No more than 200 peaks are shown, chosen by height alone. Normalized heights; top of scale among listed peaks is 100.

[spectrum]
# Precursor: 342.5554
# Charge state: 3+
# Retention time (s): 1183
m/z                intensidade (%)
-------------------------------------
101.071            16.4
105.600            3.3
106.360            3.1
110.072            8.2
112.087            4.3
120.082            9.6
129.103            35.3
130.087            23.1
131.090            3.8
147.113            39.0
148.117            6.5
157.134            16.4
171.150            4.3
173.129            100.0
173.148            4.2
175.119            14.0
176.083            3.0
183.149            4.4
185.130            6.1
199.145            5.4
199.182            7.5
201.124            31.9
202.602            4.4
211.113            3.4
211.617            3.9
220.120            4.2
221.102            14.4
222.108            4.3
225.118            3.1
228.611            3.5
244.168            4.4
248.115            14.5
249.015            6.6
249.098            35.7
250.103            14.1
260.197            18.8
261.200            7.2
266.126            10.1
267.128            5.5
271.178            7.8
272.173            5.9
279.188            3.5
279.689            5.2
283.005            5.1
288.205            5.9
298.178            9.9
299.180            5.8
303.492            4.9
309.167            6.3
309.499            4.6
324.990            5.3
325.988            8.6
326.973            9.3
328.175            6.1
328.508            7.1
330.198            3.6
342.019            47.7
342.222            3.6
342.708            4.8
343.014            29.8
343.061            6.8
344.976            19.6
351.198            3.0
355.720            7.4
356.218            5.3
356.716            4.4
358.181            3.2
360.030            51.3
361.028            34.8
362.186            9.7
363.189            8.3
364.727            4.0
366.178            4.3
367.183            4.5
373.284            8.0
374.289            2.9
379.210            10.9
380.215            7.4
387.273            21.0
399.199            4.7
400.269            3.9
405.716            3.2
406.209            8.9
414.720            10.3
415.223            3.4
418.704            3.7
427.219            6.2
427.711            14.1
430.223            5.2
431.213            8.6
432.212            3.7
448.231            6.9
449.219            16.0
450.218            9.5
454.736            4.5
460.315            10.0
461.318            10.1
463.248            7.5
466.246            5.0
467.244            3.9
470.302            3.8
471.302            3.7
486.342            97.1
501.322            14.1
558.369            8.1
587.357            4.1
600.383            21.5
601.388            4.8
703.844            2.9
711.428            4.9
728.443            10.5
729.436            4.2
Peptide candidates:
1. LALQVTKPR: strong, 90%
Modified residues: none
Molecular formula: C46H84N14O12
Calculated monoisotopic mass: 1024.6393 Da
Error: +4.9 ppm
Intensity explained: 11%
Protein match: Mitochondrial Rho GTPase 1 (GEM1, P39722)
Location: 421-429
Protein's organism: Saccharomyces cerevisiae
Peaks accounted for:
175.12 → y(1)
272.17 → y(2)
400.27 → y(3)
501.32 → y(4)
600.38 → y(5)
728.44 → y(6)
364.73 → y(6)(2+)
185.13 → b(2)
711.43 → y(6)-NH3
355.72 → y(6)-H2O(2+)
157.13 → a(2)
101.07 → Imm-Q
112.09 → Imm-R-NH3
601.39 → y(5) isotope
Probably co-isolated: QHLSPSLIK (3+), giving y(1) 147.11, y(2) 260.20, b(2) 266.13, y(3) 373.28, b(3) 379.21, y(4) 460.32, b(4) 466.25

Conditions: Species: Saccharomyces cerevisiae. Sample conditions: material: mitochondria; genotype: wild type; method: Orbitrap Exploris 480, DDA positive mode. The protease here was trypsin. The fragmentation method was HCD.